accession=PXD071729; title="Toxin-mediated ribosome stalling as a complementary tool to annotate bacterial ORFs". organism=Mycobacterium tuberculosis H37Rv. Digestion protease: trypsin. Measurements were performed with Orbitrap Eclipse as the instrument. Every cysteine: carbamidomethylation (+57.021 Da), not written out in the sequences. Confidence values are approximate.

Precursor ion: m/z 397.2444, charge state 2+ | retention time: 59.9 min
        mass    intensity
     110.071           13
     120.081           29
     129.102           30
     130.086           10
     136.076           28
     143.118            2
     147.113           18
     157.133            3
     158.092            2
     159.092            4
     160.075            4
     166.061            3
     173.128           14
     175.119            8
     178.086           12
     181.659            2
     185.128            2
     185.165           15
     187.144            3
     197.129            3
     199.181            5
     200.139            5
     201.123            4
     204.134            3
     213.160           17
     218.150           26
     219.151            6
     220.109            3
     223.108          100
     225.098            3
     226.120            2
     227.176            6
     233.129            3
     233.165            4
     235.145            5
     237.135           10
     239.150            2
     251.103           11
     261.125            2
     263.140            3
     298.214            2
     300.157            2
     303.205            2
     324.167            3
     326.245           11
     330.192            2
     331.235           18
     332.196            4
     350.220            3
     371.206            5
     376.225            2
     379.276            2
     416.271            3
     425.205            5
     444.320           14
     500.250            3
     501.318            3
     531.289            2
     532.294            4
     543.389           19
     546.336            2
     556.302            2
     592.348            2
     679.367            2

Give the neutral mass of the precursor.
Evaluating 2 × (m/z − 1.00728) gives 792.474 Da.

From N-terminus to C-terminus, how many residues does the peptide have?
Residues: 7.

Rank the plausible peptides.
SYVLLAK, probability 99%

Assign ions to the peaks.
147.11 y1 | 218.15 y2 | 331.24 y3 | 444.32 y4 | 543.39 y5 | 251.10 b2 | 129.10 y1-H2O | 130.09 y1-NH3 | 200.14 y2-H2O | 201.12 y2-NH3 | 223.11 a2 | 157.13 int. LA-CO | 185.13 int. LA | 185.17 int. VL-CO | 199.18 int. LL-CO | 213.16 int. VL | 227.18 int. LL | 235.15 int. YV-CO | 263.14 int. YV | 298.21 int. LLA | 326.25 int. VLL | 376.23 int. YVL | 136.08 immonium Y | 219.15 y2 M+1

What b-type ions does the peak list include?
b2.

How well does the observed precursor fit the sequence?
A theoretical m/z of 397.2445 puts the error at -0.4 ppm.